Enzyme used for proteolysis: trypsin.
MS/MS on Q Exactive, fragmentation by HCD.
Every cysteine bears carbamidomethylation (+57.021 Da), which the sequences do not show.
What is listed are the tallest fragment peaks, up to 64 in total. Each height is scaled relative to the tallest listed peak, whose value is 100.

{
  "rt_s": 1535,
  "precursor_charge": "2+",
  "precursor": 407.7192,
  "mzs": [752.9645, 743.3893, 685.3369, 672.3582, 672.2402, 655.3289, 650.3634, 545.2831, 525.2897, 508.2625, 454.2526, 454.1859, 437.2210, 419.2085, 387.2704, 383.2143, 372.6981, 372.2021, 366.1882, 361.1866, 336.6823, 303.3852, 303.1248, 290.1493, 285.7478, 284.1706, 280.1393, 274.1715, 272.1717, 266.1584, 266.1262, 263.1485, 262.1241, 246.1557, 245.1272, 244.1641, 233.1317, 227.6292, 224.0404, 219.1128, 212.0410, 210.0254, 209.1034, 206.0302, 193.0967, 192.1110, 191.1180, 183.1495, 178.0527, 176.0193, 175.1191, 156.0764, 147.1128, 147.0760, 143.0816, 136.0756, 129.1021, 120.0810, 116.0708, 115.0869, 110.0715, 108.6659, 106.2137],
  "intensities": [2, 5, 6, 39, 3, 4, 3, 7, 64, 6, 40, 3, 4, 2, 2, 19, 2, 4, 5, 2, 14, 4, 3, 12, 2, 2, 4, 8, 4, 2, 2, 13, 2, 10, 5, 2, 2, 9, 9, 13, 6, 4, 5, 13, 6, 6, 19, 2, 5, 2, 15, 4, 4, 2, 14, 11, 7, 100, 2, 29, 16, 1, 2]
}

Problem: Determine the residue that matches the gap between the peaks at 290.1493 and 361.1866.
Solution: The two peaks differ by 71.0373; this matches alanine (A), residue mass 71.0371.

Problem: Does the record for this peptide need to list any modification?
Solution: None.

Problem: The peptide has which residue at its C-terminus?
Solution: R, that is, arginine.

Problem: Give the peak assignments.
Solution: 175.1191 y1, 246.1557 y2, 383.2143 y3, 454.2526 y4, 227.6292 y4(2+), 525.2897 y5, 263.1485 y5(2+), 672.3582 y6, 336.6823 y6(2+), 743.3893 y7, 372.2021 y7(2+), 143.0816 b2, 290.1493 b3, 361.1866 b4, 366.1882 y3-NH3, 437.2210 y4-NH3, 508.2625 y5-NH3, 655.3289 y6-NH3, 115.0869 a2, 191.1180 internal AF-CO, 209.1034 internal AH, 219.1128 internal AF, 280.1393 internal AAH, 110.0715 immonium H, 120.0810 immonium F

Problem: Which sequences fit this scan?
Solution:
1) AAFAAHAR - 0.99

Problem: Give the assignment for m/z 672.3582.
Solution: Ion: y6. m/z: 672.3582. Corresponds to the last 6 residues (FAAHAR), charge 1+.

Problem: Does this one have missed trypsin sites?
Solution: The peptide contains none.

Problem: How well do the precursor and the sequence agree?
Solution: Calculated m/z 407.7196 implies an error of -0.9 ppm.

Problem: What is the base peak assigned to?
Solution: m/z 120.0810, ion immonium F, the immonium ion of phenylalanine.